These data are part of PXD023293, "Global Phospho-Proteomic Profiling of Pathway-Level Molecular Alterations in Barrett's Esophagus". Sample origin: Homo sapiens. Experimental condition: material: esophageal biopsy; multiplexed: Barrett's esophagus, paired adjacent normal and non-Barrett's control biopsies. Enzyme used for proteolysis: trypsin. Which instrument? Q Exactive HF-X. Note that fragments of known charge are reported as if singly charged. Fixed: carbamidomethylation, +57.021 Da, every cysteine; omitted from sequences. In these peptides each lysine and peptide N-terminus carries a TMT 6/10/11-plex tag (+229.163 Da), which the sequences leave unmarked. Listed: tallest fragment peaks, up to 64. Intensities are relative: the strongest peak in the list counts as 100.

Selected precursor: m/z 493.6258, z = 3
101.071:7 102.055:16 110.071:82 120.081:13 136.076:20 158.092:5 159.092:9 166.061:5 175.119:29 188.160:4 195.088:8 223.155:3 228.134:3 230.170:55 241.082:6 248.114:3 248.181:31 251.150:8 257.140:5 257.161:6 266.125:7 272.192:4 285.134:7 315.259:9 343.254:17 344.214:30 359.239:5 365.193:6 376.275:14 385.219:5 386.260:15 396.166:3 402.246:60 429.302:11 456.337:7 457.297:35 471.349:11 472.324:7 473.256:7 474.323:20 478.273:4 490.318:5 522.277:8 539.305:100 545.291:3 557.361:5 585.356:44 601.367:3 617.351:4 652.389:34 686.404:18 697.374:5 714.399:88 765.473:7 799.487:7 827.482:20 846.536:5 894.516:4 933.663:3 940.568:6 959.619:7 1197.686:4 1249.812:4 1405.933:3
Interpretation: NLQEILHGAVR
Match probability: 99%
PTMs: only the fixed ones; Monoisotopic mass: 1477.8568 Da; Share of listed intensity explained: 73%; Backbone bonds with an ion: 8 of 10; Protein's organism: Homo sapiens; Observed mass: 1477.856 Da
Peaks accounted for: 101.071 -> Q immonium, 102.055 -> E immonium, 110.071 -> H immonium, 158.092 -> y1-17, 175.119 -> y1, 195.088 -> int. HG, 223.155 -> int. LH-28, 228.134 -> int. GAV, 230.170 -> intact tag, 251.150 -> int. LH, 257.161 -> y2-17, 266.125 -> int. HGA, 344.214 -> b1, 365.193 -> int. HGAV, 385.219 -> y4-17, 402.246 -> y4, 429.302 -> a2, 457.297 -> b2, 522.277 -> y5-17, 539.305 -> y5, 557.361 -> a3, 585.356 -> b3, 652.389 -> y6, 686.404 -> a4, 697.374 -> b4-17, 714.399 -> b4, 765.473 -> y7, 799.487 -> a5, 827.482 -> b5, 894.516 -> y8, 940.568 -> b6